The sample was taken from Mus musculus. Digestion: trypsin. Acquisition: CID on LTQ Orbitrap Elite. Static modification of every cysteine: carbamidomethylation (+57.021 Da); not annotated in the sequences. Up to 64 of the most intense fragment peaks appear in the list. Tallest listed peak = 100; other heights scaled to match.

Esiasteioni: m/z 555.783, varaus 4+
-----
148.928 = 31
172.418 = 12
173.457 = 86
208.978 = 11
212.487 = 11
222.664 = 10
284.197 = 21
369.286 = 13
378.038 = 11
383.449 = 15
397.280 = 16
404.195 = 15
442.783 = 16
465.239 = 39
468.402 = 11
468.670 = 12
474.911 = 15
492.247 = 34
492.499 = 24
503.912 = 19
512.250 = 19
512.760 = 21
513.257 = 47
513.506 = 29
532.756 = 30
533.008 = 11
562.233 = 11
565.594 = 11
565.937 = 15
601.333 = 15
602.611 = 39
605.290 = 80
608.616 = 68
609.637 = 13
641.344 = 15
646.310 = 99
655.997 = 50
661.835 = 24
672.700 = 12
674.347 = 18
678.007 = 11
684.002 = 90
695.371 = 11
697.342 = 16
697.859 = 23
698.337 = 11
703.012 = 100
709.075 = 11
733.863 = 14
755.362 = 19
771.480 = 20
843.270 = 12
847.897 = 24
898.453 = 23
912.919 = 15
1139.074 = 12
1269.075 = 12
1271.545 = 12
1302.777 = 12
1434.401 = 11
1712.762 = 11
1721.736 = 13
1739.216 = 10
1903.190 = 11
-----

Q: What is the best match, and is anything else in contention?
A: LGLLEDADALWTHSHSQAQK
Confidence: 99%

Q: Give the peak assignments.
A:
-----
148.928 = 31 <?>
172.418 = 12 <?>
173.457 = 86 <?>
208.978 = 11 <?>
212.487 = 11 <?>
222.664 = 10 <?>
284.197 = 21 <b3>
369.286 = 13 <a4>
378.038 = 11 <?>
383.449 = 15 <?>
397.280 = 16 <b4>
404.195 = 15 <?>
442.783 = 16 <?>
465.239 = 39 <y12+++>
468.402 = 11 <?>
468.670 = 12 <?>
474.911 = 15 <?>
492.247 = 34 <?>
492.499 = 24 <?>
503.912 = 19 <?>
512.250 = 19 <y9++>
512.760 = 21 <?>
513.257 = 47 <y18++++>
513.506 = 29 <y18++++ 13C>
532.756 = 30 <?>
533.008 = 11 <?>
562.233 = 11 <?>
565.594 = 11 <y15+++>
565.937 = 15 <?>
601.333 = 15 <?>
602.611 = 39 <?>
605.290 = 80 <y10++>
608.616 = 68 <y16+++>
609.637 = 13 <?>
641.344 = 15 <b6>
646.310 = 99 <y17+++>
655.997 = 50 <?>
661.835 = 24 <y11++>
672.700 = 12 <?>
674.347 = 18 <?>
678.007 = 11 <?>
684.002 = 90 <y18+++>
695.371 = 11 <?>
697.342 = 16 <y12++>
697.859 = 23 <?>
698.337 = 11 <?>
703.012 = 100 <y19+++>
709.075 = 11 <?>
733.863 = 14 <?>
755.362 = 19 <?>
771.480 = 20 <?>
843.270 = 12 <?>
847.897 = 24 <y15++>
898.453 = 23 <b9>
912.919 = 15 <?>
1139.074 = 12 <?>
1269.075 = 12 <?>
1271.545 = 12 <?>
1302.777 = 12 <?>
1434.401 = 11 <?>
1712.762 = 11 <?>
1721.736 = 13 <?>
1739.216 = 10 <?>
1903.190 = 11 <?>
-----